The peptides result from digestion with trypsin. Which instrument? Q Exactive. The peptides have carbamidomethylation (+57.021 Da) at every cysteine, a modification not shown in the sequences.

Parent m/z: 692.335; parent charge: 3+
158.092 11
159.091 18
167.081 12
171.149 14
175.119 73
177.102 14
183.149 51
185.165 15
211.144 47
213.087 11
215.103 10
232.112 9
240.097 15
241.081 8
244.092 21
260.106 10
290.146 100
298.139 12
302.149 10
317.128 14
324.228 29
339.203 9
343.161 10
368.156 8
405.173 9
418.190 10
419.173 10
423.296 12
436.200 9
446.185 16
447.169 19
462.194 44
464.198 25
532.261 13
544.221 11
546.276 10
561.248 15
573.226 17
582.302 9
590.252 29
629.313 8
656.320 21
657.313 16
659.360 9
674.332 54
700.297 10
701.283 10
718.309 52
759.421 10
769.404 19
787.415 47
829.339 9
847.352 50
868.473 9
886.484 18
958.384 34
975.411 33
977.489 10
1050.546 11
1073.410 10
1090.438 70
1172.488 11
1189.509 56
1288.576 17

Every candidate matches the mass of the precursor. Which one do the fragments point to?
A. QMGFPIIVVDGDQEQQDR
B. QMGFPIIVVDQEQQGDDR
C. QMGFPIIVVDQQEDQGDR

Option: B; peptide: QMGFPIIVVDQEQQGDDR.

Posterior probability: 0.99
Assignments: y1-NH3 (158.092), y1 (175.119), int. PI-CO (183.149), int. PI (211.144), int. VD (215.103), a2 (232.112), int. DQ (244.092), b2 (260.106), y2 (290.146), int. GFP (302.149), b3 (317.128), int. PII (324.228), int. VDQ (343.161), y3 (405.173), int. PIIV (423.296), a4 (436.200), b4-H2O (446.185), b4-NH3 (447.169), y4 (462.194), b4 (464.198), b5-NH3 (544.221), b5 (561.248), y5-NH3 (573.226), y5 (590.252), b6-H2O (656.320), b6 (674.332), y6-H2O (700.297), y6-NH3 (701.283), y6 (718.309), a7 (759.421), b7-H2O (769.404), b7 (787.415), y7-H2O (829.339), y7 (847.352), b8-H2O (868.473), b8 (886.484), y8-NH3 (958.384), y8 (975.411), y9-NH3 (1073.410), y9 (1090.438), y10-NH3 (1172.488), y10 (1189.509), y11 (1288.576)